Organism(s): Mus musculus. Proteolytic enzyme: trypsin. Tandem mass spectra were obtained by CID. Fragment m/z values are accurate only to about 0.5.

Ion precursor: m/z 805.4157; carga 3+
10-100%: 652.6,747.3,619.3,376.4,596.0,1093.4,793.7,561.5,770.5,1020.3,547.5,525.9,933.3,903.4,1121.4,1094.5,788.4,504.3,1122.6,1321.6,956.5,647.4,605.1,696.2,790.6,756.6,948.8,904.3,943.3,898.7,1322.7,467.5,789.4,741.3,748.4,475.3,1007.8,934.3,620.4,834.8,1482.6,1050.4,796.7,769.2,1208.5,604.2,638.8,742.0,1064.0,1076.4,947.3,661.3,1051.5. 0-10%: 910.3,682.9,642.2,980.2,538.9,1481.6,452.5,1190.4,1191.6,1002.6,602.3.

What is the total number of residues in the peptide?
17 residues.

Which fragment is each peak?
652.6 is b11-H2O²⁺ | 747.3 is y4 | 619.3 is y3 | 376.4 is y1 | 596.0 is b10-H2O²⁺ | 1093.4 is y6 | 561.5 is b9²⁺ | 1020.3 is b16²⁺ | 547.5 is y6²⁺ | 525.9 is b8²⁺ | 933.3 is y5 | 903.4 is b7 | 1121.4 is b9 | 1094.5 is y6 isotope | 504.3 is y2 | 1321.6 is b11 | 647.4 is y8²⁺ | 605.1 is b10²⁺ | 756.6 is y10²⁺ | 904.3 is b7 isotope | 898.7 is b14²⁺ | 1322.7 is b11 isotope | 741.3 is b12²⁺ | 748.4 is y4 isotope | 934.3 is y5 isotope | 620.4 is y3 isotope | 834.8 is b13²⁺ | 1050.4 is b8 | 1208.5 is b10 | 1076.4 is y6-NH3 | 661.3 is b11²⁺ | 1051.5 is b8 isotope | 682.9 is y9²⁺ | 642.2 is b4 | 1481.6 is b12 | 602.3 is y3-NH3

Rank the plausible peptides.
1. (+229.16)-NLGQGGFFASLC(+57.02)WQDQK(+229.16): 0.99

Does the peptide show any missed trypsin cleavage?
No site was missed.

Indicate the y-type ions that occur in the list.
y1, y2, y3, y4, y5, y6, y8, y9 and y10.